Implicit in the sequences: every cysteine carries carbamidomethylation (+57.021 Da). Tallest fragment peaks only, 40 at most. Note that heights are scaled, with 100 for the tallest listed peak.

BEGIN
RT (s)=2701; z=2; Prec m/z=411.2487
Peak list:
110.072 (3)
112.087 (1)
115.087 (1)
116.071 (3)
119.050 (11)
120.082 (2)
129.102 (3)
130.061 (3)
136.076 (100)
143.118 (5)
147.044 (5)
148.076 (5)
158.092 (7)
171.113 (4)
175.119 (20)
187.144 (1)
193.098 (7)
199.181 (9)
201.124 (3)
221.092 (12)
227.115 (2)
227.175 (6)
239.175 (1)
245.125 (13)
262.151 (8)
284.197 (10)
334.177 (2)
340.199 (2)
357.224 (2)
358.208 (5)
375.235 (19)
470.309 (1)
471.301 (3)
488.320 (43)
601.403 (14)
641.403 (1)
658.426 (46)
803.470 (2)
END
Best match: YGILLSR (prob. 99%)
Modifications: none
Explained intensity: 88%
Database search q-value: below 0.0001
Annotated peaks:
ion	m/z
y1	175.12
y2	262.15
y3	375.24
y4	488.32
y5	601.40
y6	658.43
b2	221.09
b3	334.18
y1-17	158.09
y2-17	245.13
y3-18	357.22
y3-17	358.21
y4-18	470.31
y6-17	641.40
a2	193.10
internal-GI-28	143.12
internal-GI	171.11
internal-IL-28	199.18
internal-LS	201.12
internal-IL	227.18
internal-GIL	284.20
immonium R-17	112.09
immonium Y	136.08

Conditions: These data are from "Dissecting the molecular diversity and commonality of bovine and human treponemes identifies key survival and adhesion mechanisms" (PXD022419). The sample: material: cell pellet. The digesting enzyme was trypsin. MS used: Q Exactive.